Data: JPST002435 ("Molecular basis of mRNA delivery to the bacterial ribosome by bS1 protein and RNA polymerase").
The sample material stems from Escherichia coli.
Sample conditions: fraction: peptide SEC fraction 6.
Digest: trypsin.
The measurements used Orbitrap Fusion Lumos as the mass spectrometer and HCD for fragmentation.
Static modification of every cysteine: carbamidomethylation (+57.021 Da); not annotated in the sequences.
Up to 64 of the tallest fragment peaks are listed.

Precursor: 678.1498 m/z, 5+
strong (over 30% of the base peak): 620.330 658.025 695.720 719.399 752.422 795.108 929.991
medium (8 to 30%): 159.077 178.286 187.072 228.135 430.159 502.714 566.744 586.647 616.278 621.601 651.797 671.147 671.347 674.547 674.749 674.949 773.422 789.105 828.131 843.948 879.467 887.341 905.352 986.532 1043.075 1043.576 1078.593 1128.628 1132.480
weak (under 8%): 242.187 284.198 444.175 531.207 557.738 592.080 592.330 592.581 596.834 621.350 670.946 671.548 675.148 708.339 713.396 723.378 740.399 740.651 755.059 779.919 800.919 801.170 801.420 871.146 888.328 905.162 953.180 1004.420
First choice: not identified
Measured neutral mass: 3385.713 Da